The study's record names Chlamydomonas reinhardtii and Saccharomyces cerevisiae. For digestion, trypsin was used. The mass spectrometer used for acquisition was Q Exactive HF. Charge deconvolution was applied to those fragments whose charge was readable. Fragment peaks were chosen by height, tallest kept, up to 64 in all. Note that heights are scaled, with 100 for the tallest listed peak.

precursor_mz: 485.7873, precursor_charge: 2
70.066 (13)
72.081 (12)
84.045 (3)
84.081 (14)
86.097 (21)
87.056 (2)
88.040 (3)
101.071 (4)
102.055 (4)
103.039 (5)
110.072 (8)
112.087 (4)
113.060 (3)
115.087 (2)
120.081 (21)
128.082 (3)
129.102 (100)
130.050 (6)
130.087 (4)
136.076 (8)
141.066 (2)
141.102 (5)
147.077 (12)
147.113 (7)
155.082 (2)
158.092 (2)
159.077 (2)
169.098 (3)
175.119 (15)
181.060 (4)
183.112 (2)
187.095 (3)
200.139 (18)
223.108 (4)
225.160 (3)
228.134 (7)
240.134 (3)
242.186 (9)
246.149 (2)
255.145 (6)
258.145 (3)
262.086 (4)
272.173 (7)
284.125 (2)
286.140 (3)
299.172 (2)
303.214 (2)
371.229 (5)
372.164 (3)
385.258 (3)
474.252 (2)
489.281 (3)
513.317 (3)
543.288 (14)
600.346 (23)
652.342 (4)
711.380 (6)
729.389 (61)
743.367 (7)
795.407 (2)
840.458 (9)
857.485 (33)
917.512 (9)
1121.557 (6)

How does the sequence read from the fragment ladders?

The neutral mass of the precursor (m/z 485.7873, 2+) is 969.560 Da.

Take water plus a proton (19.018) as the start and read the y series from the C-terminus:
y1 175.119: +156.101 = R
y2 272.173: +97.054 = P
y3 385.258: +113.085 = L/I
y4 513.317: +128.059 = Q
y5 600.346: +87.029 = S
y6 729.389: +129.043 = E
y7 857.485: +128.096 = K
From the final y ion to the whole peptide (MH+): 113.08 = L/I

b series, reading in from the N-terminus, initial value a proton (1.007):
b2 242.186: +241.179 = a gap (could be K + L/I, in either order)
b3 371.229: +129.043 = E

The peptide matched here is LKESQLPR; its mass is calculated as 969.561 Da. Note that the steps do not separate L from I.

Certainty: 0.99
Peaks accounted for: 729.39: y6; 857.49: y7; 600.35: y5; 86.10: immonium L/I; 175.12: y1; 84.08: immonium K-NH3; 70.07: immonium P; 242.19: b2; 840.46: y7-NH3; 272.17: y2; 711.38: y6-H2O; 255.15: y2-NH3; 371.23: b3; 101.07: immonium Q; 112.09: immonium R-NH3; 102.06: immonium E; 385.26: y3; 84.05: immonium E-H2O; 225.16: b2-NH3; 513.32: y4; 158.09: y1-NH3